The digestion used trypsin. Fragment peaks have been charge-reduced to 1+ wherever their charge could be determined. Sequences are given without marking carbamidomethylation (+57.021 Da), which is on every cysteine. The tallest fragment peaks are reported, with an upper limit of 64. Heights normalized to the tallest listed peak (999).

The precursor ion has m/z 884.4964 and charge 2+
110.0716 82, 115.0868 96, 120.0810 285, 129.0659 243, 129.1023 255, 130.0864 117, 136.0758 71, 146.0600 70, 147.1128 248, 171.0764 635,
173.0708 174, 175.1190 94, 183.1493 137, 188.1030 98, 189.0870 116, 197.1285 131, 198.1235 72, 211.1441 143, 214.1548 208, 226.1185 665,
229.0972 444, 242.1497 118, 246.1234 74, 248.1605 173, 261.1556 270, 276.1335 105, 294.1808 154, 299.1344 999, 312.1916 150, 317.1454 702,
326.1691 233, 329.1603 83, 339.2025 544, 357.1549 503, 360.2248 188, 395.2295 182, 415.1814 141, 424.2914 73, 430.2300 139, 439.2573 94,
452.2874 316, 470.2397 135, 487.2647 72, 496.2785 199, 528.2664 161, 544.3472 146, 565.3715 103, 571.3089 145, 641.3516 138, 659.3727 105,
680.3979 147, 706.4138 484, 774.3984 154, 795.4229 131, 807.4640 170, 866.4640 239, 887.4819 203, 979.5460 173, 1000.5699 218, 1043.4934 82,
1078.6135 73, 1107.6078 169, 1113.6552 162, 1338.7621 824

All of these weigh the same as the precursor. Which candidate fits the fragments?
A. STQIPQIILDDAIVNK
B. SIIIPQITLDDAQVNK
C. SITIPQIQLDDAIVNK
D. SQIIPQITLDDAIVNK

A.

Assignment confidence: near certain, 99%
Peak labels: 129.1023 -> y1-H2O, 130.0864 -> y1-NH3, 147.1128 -> y1, 171.0764 -> b2-H2O, 189.0870 -> b2, 261.1556 -> y2, 299.1344 -> b3-H2O, 317.1454 -> b3, 339.2025 -> internal-QIP, 360.2248 -> y3, 415.1814 -> internal-LDDA, 430.2300 -> b4, 452.2874 -> internal-IPQI, 544.3472 -> y5, 565.3715 -> internal-PQIIL, 659.3727 -> y6, 680.3979 -> internal-PQIILD, 774.3984 -> y7, 887.4819 -> y8, 1000.5699 -> y9, 1113.6552 -> y10, 1338.7621 -> y12